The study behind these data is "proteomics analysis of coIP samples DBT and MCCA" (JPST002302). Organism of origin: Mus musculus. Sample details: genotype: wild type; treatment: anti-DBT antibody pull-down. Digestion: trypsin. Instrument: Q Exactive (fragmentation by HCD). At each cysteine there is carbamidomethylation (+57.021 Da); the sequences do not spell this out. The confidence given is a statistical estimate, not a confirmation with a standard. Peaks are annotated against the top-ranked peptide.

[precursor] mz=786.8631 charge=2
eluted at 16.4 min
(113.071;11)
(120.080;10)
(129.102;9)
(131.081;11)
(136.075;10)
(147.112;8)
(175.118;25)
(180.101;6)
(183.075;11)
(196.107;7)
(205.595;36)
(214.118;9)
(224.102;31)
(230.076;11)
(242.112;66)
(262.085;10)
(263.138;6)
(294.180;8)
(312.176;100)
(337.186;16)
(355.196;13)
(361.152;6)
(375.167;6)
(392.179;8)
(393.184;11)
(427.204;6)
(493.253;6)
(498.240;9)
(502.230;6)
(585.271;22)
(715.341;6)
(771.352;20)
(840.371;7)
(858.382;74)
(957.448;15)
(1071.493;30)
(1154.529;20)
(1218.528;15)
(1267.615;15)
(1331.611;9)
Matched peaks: 175.12 (y1), 214.12 (a2), 224.10 (b2-H2O), 242.11 (b2), 262.09 (int. M(ox)N), 312.18 (y2), 337.19 (b3-H2O), 355.20 (b3), 361.15 (int. M(ox)NV), 375.17 (int. IM(ox)N), 427.20 (y3), 498.24 (y4), 502.23 (b4), 585.27 (y5), 715.34 (b6), 771.35 (y6), 840.37 (y7-H2O), 858.38 (y7), 957.45 (y8), 1071.49 (y9), 1154.53 (y10-CH4SO), 1218.53 (y10), 1267.62 (y11-CH4SO), 1331.61 (y11)
Candidates: {"(ac)-AQIM(ox)NVSWSADHR": "probable, 85%"}
Calculated monoisotopic mass: 1571.7151 Da | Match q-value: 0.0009 | From protein: Lipoamide acyltransferase component of branched-chain alpha-keto acid dehydrogenase complex, mitochondrial (Dbt, P53395) | Residues: 441-453 | Protein's organism: Mus musculus | Order not fixed by the main ion series: A1-Q2